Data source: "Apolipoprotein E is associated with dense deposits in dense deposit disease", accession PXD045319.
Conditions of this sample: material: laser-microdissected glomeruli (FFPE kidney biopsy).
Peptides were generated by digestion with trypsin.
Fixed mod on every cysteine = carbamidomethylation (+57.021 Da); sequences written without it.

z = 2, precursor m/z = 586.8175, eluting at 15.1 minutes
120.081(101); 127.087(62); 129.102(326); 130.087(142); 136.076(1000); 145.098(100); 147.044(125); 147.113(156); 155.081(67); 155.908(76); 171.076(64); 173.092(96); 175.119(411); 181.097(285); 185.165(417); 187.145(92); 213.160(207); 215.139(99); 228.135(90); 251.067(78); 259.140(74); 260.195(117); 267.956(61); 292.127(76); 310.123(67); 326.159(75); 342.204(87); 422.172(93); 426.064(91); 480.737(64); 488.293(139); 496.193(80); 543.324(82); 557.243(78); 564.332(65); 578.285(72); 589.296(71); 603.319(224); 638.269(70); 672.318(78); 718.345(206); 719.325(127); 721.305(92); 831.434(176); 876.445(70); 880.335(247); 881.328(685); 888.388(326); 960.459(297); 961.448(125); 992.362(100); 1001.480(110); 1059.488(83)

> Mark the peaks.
{"y1": 175.119, "y4": 589.296, "y5": 718.345, "y6": 831.434, "y7": 960.459, "y7^2": 480.737, "b2": 213.160, "b3": 342.204, "a2": 185.165}

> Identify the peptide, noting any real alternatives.
  VLELEERER - 0.98

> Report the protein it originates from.
Isoform 2 of Janus kinase and microtubule-interacting protein 1 (JAKMIP1, Q96N16-2), residues 598 to 606 (shared; other genes: 1).